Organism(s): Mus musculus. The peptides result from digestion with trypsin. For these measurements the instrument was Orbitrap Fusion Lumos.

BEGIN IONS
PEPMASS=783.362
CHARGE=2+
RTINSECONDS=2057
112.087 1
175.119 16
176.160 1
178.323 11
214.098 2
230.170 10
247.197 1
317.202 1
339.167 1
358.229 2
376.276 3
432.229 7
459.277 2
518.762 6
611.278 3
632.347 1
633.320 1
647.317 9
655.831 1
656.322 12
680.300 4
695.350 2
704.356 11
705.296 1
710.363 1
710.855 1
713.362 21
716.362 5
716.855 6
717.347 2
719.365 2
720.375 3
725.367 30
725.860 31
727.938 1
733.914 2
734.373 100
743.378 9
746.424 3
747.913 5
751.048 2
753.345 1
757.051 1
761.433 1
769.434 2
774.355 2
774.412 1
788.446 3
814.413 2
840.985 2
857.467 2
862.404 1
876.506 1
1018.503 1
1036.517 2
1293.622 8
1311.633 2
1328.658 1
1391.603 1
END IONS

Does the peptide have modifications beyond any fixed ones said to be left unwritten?
Yes. Modification entry: a TMT 6/10/11-plex tag on the N-terminus and phosphorylation on S6.

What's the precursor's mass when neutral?
1564.709 Da = 2 × (m/z − 1.00728).

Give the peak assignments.
175.119 y1 +R, 611.278 y5, 317.202 b1 +[TMT6plex]-S, 432.229 b2 +D, 632.347 b4 +SL, 788.446 b5 +R, 1391.603 b10, 680.300 y6-H3PO4, 1036.517 y9-H3PO4, 518.762 y9-H3PO4²⁺, 857.467 b6-H3PO4, 1293.622 b10-H3PO4, 647.317 b10-H3PO4²⁺, 734.373 parent-H3PO4²⁺, 774.355 parent-H2O²⁺, 112.087 imm. R-NH3, 230.170 cleaved tag

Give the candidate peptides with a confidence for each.
[TMT6plex]-SDSLRS[Phospho]FSSDR
Certainty: fairly confident

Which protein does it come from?
Ankyrin-2 (Ank2, Q8C8R3), residues 896 to 906.